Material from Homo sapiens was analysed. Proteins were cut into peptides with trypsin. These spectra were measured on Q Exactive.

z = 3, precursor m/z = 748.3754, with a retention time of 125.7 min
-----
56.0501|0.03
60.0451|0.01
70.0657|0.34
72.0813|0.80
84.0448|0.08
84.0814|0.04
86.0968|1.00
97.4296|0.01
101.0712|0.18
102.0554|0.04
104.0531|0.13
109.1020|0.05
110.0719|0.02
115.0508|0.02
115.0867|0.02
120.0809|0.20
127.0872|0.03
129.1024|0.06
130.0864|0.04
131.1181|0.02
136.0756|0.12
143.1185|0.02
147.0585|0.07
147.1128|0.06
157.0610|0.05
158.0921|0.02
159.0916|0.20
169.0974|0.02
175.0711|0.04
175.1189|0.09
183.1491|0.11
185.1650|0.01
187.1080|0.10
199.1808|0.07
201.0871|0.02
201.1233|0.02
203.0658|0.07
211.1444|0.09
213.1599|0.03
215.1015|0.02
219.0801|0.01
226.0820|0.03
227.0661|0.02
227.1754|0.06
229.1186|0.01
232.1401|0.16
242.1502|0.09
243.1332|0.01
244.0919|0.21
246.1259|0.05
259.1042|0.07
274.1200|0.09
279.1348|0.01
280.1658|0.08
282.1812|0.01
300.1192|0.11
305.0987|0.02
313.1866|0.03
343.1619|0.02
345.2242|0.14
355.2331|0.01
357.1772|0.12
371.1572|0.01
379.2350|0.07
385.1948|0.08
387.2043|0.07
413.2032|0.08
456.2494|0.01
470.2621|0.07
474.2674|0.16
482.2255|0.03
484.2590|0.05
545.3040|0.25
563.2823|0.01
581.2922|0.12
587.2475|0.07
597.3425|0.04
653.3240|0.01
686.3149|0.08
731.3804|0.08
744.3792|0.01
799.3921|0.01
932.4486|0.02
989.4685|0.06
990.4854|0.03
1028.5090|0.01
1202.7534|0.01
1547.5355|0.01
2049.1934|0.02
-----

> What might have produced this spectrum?
SDPLC[Propionamide]VLLQDVGGGSWAELGR 0.99

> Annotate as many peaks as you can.
a1 60.0451
imm(P) 70.0657
imm(V) 72.0813
imm(E-18) 84.0448
imm(L/I) 86.0968
imm(Q) 101.0712
imm(E) 102.0554
GG internal 115.0508
y1-17 158.0921
imm(W) 159.0916
a2 175.0711
y1 175.1189
PL-28 internal 183.1491
VL-28 internal 185.1650
DV-28 internal 187.1080
LL-28 internal 199.1808
AE internal 201.0871
b2 203.0658
PL internal 211.1444
VL internal 213.1599
DV internal 215.1015
LL internal 227.1754
y2 232.1401
LQ internal 242.1502
EL internal 243.1332
QD internal 244.0919
C[Propionamide]V-28 internal 246.1259
GGGS internal 259.1042
C[Propionamide]V internal 274.1200
b3 300.1192
QDV internal 343.1619
y3 345.2242
LLQ internal 355.2331
LQD internal 357.1772
LC[Propionamide]V internal 387.2043
b4 413.2032
y4-18 456.2494
LLQD internal 470.2621
y4 474.2674
PLC[Propionamide]V internal 484.2590
y5 545.3040
b5 587.2475
PLC[Propionamide]VL internal 597.3425
b6 686.3149
y6 731.3804
b7 799.3921
y9 932.4486
y10 989.4685

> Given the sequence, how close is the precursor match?
A theoretical m/z of 748.3757 puts the error at -0.4 ppm.

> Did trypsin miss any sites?
It has none.

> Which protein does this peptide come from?
Copine-1 (CPNE1, Q99829), residues 26 to 46.

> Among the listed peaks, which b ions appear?
b2, b3, b4, b5, b6 and b7.